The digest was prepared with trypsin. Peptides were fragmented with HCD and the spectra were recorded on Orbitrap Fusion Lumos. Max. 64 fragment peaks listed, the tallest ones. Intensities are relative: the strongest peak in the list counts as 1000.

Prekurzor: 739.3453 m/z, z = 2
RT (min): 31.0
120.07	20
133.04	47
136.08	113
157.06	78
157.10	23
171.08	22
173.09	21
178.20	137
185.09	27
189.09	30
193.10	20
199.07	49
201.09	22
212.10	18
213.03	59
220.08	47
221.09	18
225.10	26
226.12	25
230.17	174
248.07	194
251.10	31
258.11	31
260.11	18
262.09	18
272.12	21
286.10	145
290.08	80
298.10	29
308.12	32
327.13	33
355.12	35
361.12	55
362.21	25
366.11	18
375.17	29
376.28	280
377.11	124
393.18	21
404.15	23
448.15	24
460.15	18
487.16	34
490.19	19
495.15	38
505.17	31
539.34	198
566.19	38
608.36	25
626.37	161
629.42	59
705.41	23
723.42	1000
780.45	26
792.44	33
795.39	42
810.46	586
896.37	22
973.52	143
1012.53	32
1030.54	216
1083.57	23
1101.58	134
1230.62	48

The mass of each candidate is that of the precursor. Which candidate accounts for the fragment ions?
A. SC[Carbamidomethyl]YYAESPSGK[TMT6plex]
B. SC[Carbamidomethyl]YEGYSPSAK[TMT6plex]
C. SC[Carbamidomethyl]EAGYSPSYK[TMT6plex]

C, i.e. SC[Carbamidomethyl]EAGYSPSYK[TMT6plex]. The b and y ion matches total 3 for A, 3 for B and 13 for C.

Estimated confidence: 0.99
Peak labels:
ion	m/z
Imm-C(cam)	133.04
Imm-Y	136.08
internal-SP-CO	157.10
internal-EA-CO	173.09
internal-SP	185.09
internal-GY-CO	193.10
internal-EA	201.09
a2	220.08
internal-GY	221.09
intact tag	230.17
b2	248.07
internal-YS	251.10
internal-EAG	258.11
internal-C[Carbamidomethyl]E-CO	262.09
internal-SPS	272.12
internal-C[Carbamidomethyl]E	290.08
internal-GYS	308.12
internal-C[Carbamidomethyl]EA	361.12
y1	376.28
b3	377.11
b4	448.15
b5-H2O	487.16
b5	505.17
y2	539.34
y3-H2O	608.36
y3	626.37
y4-H2O	705.41
y4	723.42
y5-H2O	792.44
y5	810.46
y6	973.52
y7-H2O	1012.53
y7	1030.54
y8-H2O	1083.57
y8	1101.58
y9	1230.62